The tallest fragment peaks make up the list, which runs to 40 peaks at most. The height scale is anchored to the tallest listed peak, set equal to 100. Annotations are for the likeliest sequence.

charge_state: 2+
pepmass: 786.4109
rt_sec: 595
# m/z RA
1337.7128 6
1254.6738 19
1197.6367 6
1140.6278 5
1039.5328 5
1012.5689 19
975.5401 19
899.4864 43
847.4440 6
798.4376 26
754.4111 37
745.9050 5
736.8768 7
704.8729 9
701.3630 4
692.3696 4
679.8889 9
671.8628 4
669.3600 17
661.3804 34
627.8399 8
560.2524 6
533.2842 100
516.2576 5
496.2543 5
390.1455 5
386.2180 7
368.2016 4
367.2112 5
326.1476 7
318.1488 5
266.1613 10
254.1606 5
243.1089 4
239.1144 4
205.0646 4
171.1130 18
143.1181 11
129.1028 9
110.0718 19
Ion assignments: y4 at 533.2842; y5 at 661.3804; y6 at 798.4376; y7 at 899.4864; y8 at 1012.5689; y9 at 1140.6278; y11 at 1254.6738; y11++ at 627.8399; y12++ at 701.3630; y13++ at 736.8768; b2 at 171.1130; b3 at 318.1488; b6 at 560.2524; b10 at 1039.5328; y4-NH3 at 516.2576; y12-CH4SO at 1337.7128; y12-CH4SO++ at 669.3600; y13-CH4SO++ at 704.8729; b6-CH4SO at 496.2543; b9-CH4SO at 847.4440; b10-CH4SO at 975.5401; a2 at 143.1181; precursor-CH4SO++ at 754.4111; int. M(ox)G at 205.0646; int. TH at 239.1144; int. GGQ at 243.1089; int. PR at 254.1606; int. HK at 266.1613; int. THK at 367.2112; int. PRN at 368.2016; int. M(ox)GGQ at 390.1455; imm H at 110.0718
Proposed peptide: VAM(ox)GGQITHKPRNF - near certain, 99%
Mods: oxidation on M3; Formula: C68H110N22O19S; Monoisotopic mass: 1570.8038 Da; Matched intensity: 90%; Bond coverage: 9 of 13; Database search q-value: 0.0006; Species: Nitrospira moscoviensis; Stretches of unproven order: P11-F14

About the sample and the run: The sample derives from Nitrospira moscoviensis. The sample: strain: M-1; genome: NZ_CP011801.1; material: cells; medium: NOB mineral salts medium with nitrite; setting: membrane bioreactor, steady state; extract: membrane protein fraction (DDM solubilised). The enzyme used for digestion was chymotrypsin. Acquisition was done on Q Exactive.